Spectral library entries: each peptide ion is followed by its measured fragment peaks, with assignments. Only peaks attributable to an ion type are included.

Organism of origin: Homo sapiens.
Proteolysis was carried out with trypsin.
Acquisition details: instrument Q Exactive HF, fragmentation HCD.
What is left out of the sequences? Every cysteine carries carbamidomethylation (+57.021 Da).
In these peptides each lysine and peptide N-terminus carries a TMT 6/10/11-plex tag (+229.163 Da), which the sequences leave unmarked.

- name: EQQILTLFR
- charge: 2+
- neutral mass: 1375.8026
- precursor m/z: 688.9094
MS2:
120.081 -- 48 "F immonium"
158.092 -- 19 "y_1-NH3+"
175.119 -- 69 "y_1+"
187.144 -- 7 "int. LT-CO"
197.128 -- 8 "int. LT-H2O"
215.139 -- 11 "int. LT"
230.170 -- 82 "tag ion"
257.124 -- 12 "int. QQ"
305.161 -- 26 "y_2-NH3+"
322.187 -- 11 "y_2+"
331.217 -- 22 "a_1+"
359.213 -- 35 "b_1+"
418.245 -- 6 "y_3-NH3+"
435.271 -- 5 "y_3+"
459.276 -- 5 "a_2+"
487.272 -- 42 "b_2+"
536.319 -- 9 "y_4+"
587.335 -- 17 "a_3+"
615.330 -- 100 "b_3+"
649.403 -- 12 "y_5+"
679.903 -- 5 "p-H2O++"
700.419 -- 16 "a_4+"
728.414 -- 60 "b_4+"
762.487 -- 10 "y_6+"
841.498 -- 32 "b_5+"
890.543 -- 11 "y_7+"
924.535 -- 27 "b_6-H2O+"
942.546 -- 20 "b_6+"
1001.585 -- 5 "y_8-NH3+"
1018.605 -- 25 "y_8+"
Probability correct: 99%

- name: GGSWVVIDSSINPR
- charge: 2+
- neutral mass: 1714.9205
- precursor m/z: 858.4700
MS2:
112.087 -- 7 "R-NH3 immonium"
158.093 -- 12 "y_1-NH3+"
159.092 -- 13 "W immonium"
175.119 -- 30 "y_1+"
230.170 -- 100 "tag ion"
255.145 -- 38 "y_2-NH3+"
259.197 -- 5 "a_1+"
272.172 -- 29 "y_2+"
287.191 -- 11 "b_1+"
316.218 -- 7 "a_2+"
344.213 -- 14 "b_2+"
369.188 -- 21 "y_3-NH3+"
403.250 -- 16 "a_3+"
431.245 -- 28 "b_3+"
589.330 -- 29 "a_4+"
599.314 -- 6 "b_4-H2O+"
617.325 -- 45 "b_4+"
655.353 -- 5 "y_6-H2O+"
673.363 -- 65 "y_6+"
688.399 -- 15 "a_5+"
716.393 -- 62 "b_5+"
788.388 -- 8 "y_7+"
815.462 -- 37 "b_6+"
901.474 -- 6 "y_8+"
902.477 -- 6 "y_8+ isotope"
928.544 -- 6 "b_7+"
1000.543 -- 12 "y_9+"
1043.573 -- 13 "b_8+"
1099.610 -- 7 "y_10+"
1100.615 -- 8 "y_10+ isotope"
1199.624 -- 5 "b_10-H2O+"
Probability correct: 99%

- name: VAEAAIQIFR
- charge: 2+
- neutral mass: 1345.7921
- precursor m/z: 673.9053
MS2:
112.087 -- 5 "R-NH3 immonium"
120.081 -- 21 "F immonium"
158.092 -- 12 "y_1-NH3+"
175.119 -- 37 "y_1+"
201.087 -- 8 "int. AE"
214.155 -- 5 "int. IQ-CO"
230.170 -- 100 "tag ion"
242.150 -- 12 "int. IQ"
272.124 -- 14 "int. AEA"
301.244 -- 26 "a_1+"
305.161 -- 14 "y_2-NH3+"
313.187 -- 5 "int. AIQ"
322.187 -- 6 "y_2+"
329.238 -- 21 "b_1+"
343.161 -- 13 "int. AEAA"
384.225 -- 3 "int. AAIQ"
385.208 -- 3 "int. EAAI"
400.276 -- 11 "b_2+"
418.244 -- 4 "y_3-NH3+"
435.272 -- 4 "y_3+"
501.323 -- 4 "a_3+"
529.319 -- 21 "b_3+"
546.305 -- 4 "y_4-NH3+"
572.361 -- 3 "a_4+"
600.356 -- 37 "b_4+"
643.398 -- 5 "a_5+"
671.393 -- 66 "b_5+"
747.452 -- 4 "y_6+"
784.477 -- 21 "b_6+"
818.488 -- 15 "y_7+"
912.535 -- 13 "b_7+"
947.530 -- 4 "y_8+"
1018.568 -- 19 "y_9+"
Probability correct: 99%

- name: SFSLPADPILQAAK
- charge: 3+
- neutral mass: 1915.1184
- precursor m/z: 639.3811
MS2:
120.081 -- 12 "F immonium"
141.102 -- 6 "int. PA-CO"
169.097 -- 10 "int. PA"
183.149 -- 36 "int. LP-CO"
185.092 -- 6 "int. DP-CO"
211.144 -- 17 "int. LP"
213.087 -- 3 "int. DP"
230.170 -- 49 "tag ion"
242.150 -- 10 "int. LQ"
284.124 -- 55 "int. PAD"
313.187 -- 3 "int. LQA"
317.202 -- 12 "b_1+"
324.228 -- 3 "int. PIL"
326.171 -- 3 "int. DPI"
376.276 -- 50 "y_1+"
436.276 -- 6 "a_2+"
447.313 -- 67 "y_2+"
464.271 -- 18 "b_2+"
518.350 -- 64 "y_3+"
523.308 -- 9 "a_3+"
533.292 -- 15 "b_3-H2O+"
551.303 -- 69 "b_3+"
628.399 -- 7 "y_4-H2O+"
629.381 -- 18 "y_4-NH3+"
636.392 -- 27 "a_4+"
646.376 -- 23 "b_4-H2O+"
646.409 -- 32 "y_4+"
664.387 -- 100 "b_4+"
759.492 -- 22 "y_5+"
761.440 -- 3 "b_5+"
804.482 -- 4 "a_6+"
832.476 -- 22 "b_6+"
929.492 -- 9 "b_7-H2O+"
947.504 -- 82 "b_7+"
1157.639 -- 3 "b_9+"
Probability correct: 99%

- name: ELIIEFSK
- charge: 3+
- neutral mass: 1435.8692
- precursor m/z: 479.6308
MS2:
120.081 -- 80 "F immonium"
215.139 -- 3 "int. IE-CO"
230.170 -- 30 "tag ion"
243.134 -- 2 "int. IE"
331.218 -- 10 "a_1+"
359.213 -- 52 "b_1+"
376.276 -- 39 "y_1+"
444.302 -- 17 "a_2+"
445.295 -- 3 "y_2-H2O+"
463.308 -- 64 "y_2+"
472.297 -- 100 "b_2+"
557.386 -- 16 "a_3+"
585.381 -- 88 "b_3+"
592.366 -- 1 "y_3-H2O+"
610.376 -- 32 "y_3+"
670.469 -- 3 "a_4+"
698.465 -- 18 "b_4+"
721.408 -- 7 "y_4-H2O+"
739.418 -- 8 "y_4+"
799.510 -- 2 "a_5+"
827.507 -- 8 "b_5+"
Probability correct: 99%